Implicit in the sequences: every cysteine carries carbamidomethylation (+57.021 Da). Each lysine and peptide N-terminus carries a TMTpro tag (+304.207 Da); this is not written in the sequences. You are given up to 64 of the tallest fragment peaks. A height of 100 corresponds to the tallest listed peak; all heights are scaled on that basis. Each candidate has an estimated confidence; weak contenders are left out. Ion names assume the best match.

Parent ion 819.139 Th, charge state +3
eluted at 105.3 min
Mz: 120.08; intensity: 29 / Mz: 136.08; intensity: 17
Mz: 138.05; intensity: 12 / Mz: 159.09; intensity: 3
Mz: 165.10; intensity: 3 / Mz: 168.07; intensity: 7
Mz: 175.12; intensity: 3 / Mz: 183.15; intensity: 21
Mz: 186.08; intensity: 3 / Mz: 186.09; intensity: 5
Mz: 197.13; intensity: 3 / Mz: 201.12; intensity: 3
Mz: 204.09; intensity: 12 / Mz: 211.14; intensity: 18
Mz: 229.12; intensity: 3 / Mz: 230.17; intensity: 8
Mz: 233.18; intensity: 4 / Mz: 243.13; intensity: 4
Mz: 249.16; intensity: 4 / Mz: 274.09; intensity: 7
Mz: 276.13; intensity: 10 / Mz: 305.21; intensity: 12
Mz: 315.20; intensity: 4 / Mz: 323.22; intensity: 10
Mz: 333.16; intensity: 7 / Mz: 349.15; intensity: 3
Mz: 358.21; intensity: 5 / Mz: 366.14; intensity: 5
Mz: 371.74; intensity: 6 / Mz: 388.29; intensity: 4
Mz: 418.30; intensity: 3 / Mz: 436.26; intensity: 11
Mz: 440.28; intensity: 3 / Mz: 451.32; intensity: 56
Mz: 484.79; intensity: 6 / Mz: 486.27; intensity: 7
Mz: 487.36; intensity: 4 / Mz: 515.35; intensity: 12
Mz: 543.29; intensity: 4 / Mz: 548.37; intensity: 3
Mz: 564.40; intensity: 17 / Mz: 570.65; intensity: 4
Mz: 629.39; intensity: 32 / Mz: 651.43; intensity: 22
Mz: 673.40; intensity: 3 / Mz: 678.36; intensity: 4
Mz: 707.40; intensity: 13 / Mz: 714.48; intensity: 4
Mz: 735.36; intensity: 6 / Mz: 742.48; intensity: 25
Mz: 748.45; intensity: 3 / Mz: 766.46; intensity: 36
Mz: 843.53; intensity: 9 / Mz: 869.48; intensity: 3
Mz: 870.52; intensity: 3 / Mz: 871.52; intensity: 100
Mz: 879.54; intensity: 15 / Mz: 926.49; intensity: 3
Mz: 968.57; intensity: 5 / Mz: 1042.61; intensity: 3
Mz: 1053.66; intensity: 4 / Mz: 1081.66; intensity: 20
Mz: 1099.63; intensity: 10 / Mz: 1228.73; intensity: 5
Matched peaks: 120.08 [immonium F], 136.08 [immonium Y], 183.15 [int PI-CO], 186.09 [int QG], 201.12 [int SL], 211.14 [int PI], 229.12 [int ID], 243.13 [int LE], 276.13 [int FQ], 305.21 [whole tag], 333.16 [int FQG], 349.15 [int QGY], 358.21 [int PIF], 451.32 [y1], 486.27 [int PIFQ], 487.36 [a2], 515.35 [b2], 543.29 [int PIFQG], 564.40 [y2], 629.39 [b3], 651.43 [y3], 714.48 [a4], 742.48 [b4], 748.45 [y4-H2O], 766.46 [y4], 843.53 [a5], 871.52 [b5], 879.54 [y5], 968.57 [b6], 1042.61 [y6], 1053.66 [a7], 1081.66 [b7], 1099.63 [y7], 1228.73 [b8]
Proposed sequence: PINLEPIFQGYIDSLK - 0.99
Molecular formula: C103[13C]14H185N21[15N]4O31; Calculated mass: 2454.4019 Da; Share of listed intensity explained: 77%; Source protein: Keratin, type II cytoskeletal 2 epidermal (KRT2, P35908); Position in protein: 222-237; Protein's organism: Homo sapiens; Order not shown by the fragments: P1-I2

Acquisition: Organism of origin: Homo sapiens. enzyme=trypsin. Acquisition details: instrument Orbitrap Exploris 480, fragmentation HCD.